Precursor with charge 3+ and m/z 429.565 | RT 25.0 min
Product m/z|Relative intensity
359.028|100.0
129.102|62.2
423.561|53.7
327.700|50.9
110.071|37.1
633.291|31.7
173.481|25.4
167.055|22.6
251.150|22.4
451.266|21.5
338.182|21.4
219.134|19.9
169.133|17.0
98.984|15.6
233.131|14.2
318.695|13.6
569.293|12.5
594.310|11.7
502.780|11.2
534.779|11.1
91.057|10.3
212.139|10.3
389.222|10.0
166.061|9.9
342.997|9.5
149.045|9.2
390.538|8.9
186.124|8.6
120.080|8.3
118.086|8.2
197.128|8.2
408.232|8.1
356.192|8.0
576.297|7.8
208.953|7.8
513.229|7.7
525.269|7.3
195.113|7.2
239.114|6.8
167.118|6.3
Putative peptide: KM(ox)IEDGKIHTV 99%
Modified residues: oxidation on M2 | Molecular formula: C55H95N15O18S | Calculated monoisotopic mass: 1285.6700 Da | Matched intensity: 50% | Bonds covered: 5 of 10 | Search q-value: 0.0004 | From protein: RNA-binding protein 47 (RBM47, A0AV96) | Residues: 463-473 | Organism: Homo sapiens | Residues the ladder does not order: K1-I3, E4-D5, G6-I8
Peak annotations: 110.071: immonium H, 118.086: y1, 186.124: internal-GK, 195.113: b3++, 212.139: b2-CH4SO, 219.134: y2, 239.114: internal-HT, 251.150: internal-IH, 318.695: y6-H2O++, 327.700: y6++, 338.182: y3-H2O, 356.192: y3, 389.222: b3, 408.232: p-CH4SO+++, 423.561: p-H2O+++, 451.266: y4-H2O, 534.779: b9++, 569.293: b5-CH4SO, 576.297: b10-H2O++, 633.291: b5

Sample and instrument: organism=Homo sapiens. Sample details: run type: fraction series; strain: SK-N-MC expressing HLA-A*02:01; material: cells; health: Ewing sarcoma; treatment: interferon gamma; dose: 100 IU/mL; time: 24 h; extract: HLA class I peptides (bb7.2 immunoprecipitation); fraction: 4. No protease was added before measurement. Fragmentation was carried out by HCD, with Orbitrap Fusion as the instrument.